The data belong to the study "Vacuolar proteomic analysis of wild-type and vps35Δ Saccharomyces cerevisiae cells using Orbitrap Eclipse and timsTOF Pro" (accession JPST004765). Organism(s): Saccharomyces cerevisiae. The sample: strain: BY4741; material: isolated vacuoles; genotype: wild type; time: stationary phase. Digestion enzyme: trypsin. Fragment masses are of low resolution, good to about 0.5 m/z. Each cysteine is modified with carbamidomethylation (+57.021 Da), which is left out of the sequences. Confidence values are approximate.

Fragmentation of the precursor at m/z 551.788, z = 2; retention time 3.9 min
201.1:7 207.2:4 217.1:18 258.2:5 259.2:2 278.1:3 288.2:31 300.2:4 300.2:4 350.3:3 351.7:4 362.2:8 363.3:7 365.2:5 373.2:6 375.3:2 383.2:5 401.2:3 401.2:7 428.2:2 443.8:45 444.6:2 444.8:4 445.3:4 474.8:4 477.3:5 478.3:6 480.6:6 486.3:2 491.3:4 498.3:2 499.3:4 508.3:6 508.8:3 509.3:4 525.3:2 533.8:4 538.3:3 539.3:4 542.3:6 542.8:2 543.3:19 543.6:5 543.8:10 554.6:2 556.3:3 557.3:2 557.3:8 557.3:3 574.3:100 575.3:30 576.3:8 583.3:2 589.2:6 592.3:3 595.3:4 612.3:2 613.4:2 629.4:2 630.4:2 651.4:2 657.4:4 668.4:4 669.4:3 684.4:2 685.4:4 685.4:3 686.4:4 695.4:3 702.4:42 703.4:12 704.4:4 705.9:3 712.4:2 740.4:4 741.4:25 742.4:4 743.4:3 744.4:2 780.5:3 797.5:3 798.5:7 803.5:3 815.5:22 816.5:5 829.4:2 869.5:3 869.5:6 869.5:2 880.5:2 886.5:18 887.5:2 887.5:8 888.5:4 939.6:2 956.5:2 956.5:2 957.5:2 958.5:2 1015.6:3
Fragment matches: 362.2: y3 +SQK | 477.3: y4 +D | 574.3: y5 +P | 702.4: y6 +K | 815.5: y7 +L | 886.5: y8 +A | 443.8: y8^2+ | 1015.6: y9 +E | 217.1: b2 +SE | 288.2: b3 +A | 401.2: b4 +L | 741.4: b7 +KPD | 956.5: b9 +SQ | 258.2: y2-NH3 | 556.3: y5-H2O | 557.3: y5-NH3 | 684.4: y6-H2O | 685.4: y6-NH3 | 797.5: y7-H2O | 798.5: y7-NH3 | 869.5: y8-NH3 | 383.2: b4-H2O | 373.2: a4 | 575.3: y5 M+1 | 703.4: y6 M+1 | 742.4: b7 M+1 | 816.5: y7 M+1 | 887.5: y8 M+1
Peptide call: SEALKPDSQK, 0.99
PTMs: none; Molecular formula: C46H79N13O18; Monoisotopic mass: 1101.5666 Da; Intensity explained: 61%; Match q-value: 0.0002; Source protein: 12 kDa heat shock protein (HSP12, P22943); Position in protein: 14-23; Specificity: one end was not made by the enzyme; Order not fixed by the main ion series: S8-Q9